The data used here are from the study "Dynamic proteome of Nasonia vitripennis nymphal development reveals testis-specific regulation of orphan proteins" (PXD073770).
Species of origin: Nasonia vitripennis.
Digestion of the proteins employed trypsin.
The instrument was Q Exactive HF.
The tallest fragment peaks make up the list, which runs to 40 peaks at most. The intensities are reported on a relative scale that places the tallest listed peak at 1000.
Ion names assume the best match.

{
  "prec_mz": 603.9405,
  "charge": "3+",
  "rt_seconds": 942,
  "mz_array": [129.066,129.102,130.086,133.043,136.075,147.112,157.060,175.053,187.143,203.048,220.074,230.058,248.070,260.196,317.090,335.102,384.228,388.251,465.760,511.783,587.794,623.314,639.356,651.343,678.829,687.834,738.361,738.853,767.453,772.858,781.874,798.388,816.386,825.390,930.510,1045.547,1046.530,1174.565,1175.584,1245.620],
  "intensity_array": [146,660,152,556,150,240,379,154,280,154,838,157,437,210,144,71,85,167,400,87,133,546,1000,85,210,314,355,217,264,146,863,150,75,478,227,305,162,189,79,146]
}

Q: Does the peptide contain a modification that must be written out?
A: Yes: carbamidomethylation on C1.

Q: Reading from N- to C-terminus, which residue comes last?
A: K (lysine).

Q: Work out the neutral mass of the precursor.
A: 1808.800 Da, obtained as 3 × (m/z − 1.00728).

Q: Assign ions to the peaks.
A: 147.112 [y1], 260.196 [y2], 388.251 [y4], 639.356 [y7], 767.453 [y8], 384.228 [y8++], 930.510 [y9], 465.760 [y9++], 1045.547 [y10], 1174.565 [y11], 587.794 [y11++], 1245.620 [y12], 623.314 [y12++], 687.834 [y13++], 738.361 [y14++], 781.874 [y15++], 825.390 [y16++], 248.070 [b2], 335.102 [b3], 129.102 [y1-H2O], 130.086 [y1-NH3], 678.829 [y13-H2O++], 772.858 [y15-H2O++], 816.386 [y16-H2O++], 230.058 [b2-H2O], 317.090 [b3-H2O], 133.043 [a1], 220.074 [a2], 129.066 [internal-GA], 136.075 [Imm-Y]

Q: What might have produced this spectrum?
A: C[Carbamidomethyl]SSTEAEDYKGGHGALK, 0.99

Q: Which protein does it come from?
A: Transferrin (A0A7M7QMN1), residues 576 to 592.

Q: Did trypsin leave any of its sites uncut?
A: The enzyme failed to cut after K10, giving a count of 1.